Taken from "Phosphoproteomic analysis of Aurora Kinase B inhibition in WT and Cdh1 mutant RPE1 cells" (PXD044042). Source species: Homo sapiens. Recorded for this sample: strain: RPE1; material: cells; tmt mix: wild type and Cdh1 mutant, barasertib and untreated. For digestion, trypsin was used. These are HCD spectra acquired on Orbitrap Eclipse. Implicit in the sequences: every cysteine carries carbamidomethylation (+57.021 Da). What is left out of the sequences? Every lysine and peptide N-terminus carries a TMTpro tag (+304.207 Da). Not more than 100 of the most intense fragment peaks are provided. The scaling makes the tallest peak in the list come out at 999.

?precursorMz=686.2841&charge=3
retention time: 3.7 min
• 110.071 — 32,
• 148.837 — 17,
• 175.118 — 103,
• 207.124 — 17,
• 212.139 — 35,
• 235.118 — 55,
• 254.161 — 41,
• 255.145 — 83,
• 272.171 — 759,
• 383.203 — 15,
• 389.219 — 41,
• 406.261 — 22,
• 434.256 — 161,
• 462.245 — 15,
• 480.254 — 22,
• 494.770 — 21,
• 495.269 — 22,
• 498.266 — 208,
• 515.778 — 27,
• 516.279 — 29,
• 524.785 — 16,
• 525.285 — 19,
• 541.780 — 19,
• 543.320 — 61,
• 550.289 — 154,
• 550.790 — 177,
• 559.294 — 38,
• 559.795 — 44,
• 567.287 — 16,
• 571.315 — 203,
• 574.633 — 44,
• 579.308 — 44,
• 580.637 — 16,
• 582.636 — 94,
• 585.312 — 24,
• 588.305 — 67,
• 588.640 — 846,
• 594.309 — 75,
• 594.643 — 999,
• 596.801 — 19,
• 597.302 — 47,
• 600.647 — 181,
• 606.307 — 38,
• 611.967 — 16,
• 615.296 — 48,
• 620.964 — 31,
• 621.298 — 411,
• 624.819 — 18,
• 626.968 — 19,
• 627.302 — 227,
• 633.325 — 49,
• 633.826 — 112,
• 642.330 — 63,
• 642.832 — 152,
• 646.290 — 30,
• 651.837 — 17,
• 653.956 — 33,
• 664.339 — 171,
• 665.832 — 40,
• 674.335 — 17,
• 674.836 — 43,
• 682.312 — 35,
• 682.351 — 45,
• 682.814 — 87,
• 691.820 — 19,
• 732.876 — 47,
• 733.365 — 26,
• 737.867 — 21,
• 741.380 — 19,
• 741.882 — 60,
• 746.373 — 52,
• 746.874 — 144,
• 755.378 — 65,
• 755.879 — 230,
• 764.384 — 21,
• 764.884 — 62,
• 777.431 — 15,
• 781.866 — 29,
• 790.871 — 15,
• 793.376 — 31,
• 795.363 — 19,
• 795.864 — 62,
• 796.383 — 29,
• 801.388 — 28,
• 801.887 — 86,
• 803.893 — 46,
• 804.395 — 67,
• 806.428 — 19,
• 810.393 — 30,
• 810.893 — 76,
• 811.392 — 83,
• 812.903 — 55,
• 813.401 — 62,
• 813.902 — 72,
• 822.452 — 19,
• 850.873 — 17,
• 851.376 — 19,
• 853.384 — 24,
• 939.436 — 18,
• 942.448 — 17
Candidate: EHPHS[Phospho]RS[Phospho]PS[Phospho]PEPR 95%
Modified residues: phosphorylation on S5, phosphorylation on S7 and phosphorylation on S9 | Molecular formula: C71[13C]7H125N24[15N]2O33P3 | Monoisotopic mass: 2055.8291 Da | Bond coverage: 5 of 12 | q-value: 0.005 | Source protein: Tight junction protein 2 (TJP2, Q9UDY2) | Measured neutral mass: 2055.830 Da
Annotated peaks:
* 175.12 = y1+
* 272.17 = y2+
* 498.27 = y4+
* 434.26 = b1+
* 571.32 = b2+
* 254.16 = y2-H2O+
* 255.15 = y2-NH3+
* 383.20 = y3-H2O+
* 480.25 = y4-H2O+
* 567.29 = y5-H3PO4+
* 664.34 = y6-H3PO4+
* 515.78 = b6-H3PO4++
* 406.26 = a1+
* 543.32 = a2+
* 110.07 = immonium H
* 516.28 = b6-H3PO4++ isotope